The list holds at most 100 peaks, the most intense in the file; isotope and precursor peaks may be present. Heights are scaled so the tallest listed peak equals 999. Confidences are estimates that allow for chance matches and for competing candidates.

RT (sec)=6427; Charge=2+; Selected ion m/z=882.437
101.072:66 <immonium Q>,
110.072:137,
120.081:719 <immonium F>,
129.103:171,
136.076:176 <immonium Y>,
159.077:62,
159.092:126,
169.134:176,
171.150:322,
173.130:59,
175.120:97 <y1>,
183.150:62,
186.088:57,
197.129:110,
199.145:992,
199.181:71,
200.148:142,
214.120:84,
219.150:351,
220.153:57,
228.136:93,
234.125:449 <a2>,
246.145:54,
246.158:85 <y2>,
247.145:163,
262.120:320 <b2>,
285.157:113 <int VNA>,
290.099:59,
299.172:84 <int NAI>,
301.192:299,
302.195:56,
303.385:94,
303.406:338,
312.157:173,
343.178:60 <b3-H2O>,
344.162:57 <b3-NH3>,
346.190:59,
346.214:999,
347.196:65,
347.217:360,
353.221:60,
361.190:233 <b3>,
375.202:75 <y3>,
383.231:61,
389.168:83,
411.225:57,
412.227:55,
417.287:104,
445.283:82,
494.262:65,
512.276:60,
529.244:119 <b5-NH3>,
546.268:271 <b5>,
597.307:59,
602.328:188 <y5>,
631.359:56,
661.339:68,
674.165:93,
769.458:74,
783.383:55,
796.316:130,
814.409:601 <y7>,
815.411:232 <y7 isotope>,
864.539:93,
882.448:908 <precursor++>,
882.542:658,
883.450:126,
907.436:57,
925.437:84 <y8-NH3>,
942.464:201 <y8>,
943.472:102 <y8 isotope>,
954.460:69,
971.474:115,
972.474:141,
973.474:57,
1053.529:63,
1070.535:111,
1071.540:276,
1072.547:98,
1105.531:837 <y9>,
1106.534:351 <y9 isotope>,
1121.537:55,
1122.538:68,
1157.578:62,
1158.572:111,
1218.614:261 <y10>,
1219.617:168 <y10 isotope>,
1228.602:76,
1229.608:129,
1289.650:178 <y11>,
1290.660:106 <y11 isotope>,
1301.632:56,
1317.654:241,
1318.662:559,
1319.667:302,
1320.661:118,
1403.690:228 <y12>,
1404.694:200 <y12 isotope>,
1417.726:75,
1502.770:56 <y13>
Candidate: NFVNAIYQPDNLEAR (confidence 90%)
Calculated mass: 1762.8638 Da | Intensity explained: 42% | Backbone bonds with an ion: 11 of 14 | Stretches of unproven order: N1-F2, P9-D10, N11-L12

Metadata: Sample species: Drosophila melanogaster. Digestion: trypsin. The spectra were recorded with HCD fragmentation.